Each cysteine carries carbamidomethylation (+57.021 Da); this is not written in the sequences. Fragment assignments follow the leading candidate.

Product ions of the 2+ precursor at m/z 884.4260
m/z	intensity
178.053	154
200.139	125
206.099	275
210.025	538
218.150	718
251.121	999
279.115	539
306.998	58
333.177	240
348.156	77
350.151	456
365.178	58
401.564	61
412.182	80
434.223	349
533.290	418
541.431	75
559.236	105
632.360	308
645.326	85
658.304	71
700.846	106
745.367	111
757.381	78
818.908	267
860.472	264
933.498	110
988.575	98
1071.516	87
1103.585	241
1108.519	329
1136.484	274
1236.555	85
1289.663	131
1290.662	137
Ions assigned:
218.15  y2 +AK
333.18  y3 +D
434.22  y4 +T
533.29  y5 +V
632.36  y6 +V
860.47  y8 +EV
988.58  y9 +K
1103.59  y10 +D
1289.66  y12 +GE
645.33  y12++
745.37  y14++ +AE
818.91  y15++ +F
279.12  b2 +MF
350.15  b3 +A
1136.48  b10
200.14  y2-H2O
700.85  y13-H2O++
251.12  a2
348.16  internal-FAE
1290.66  y12 isotope
Sequences that fit: {"MFAEGEDKEVVVTDAK": "99%"}
Modifications: none
Molecular formula: C76H122N18O28S
Monoisotopic mass: 1766.8397 Da
Mass error: -1.3 ppm
Measured neutral mass: 1766.837 Da

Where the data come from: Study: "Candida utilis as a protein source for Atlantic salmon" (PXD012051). This sample is of Salmo salar origin. Sample details: material: blood plasma. The enzyme used for digestion was trypsin. MS/MS acquired on Q Exactive.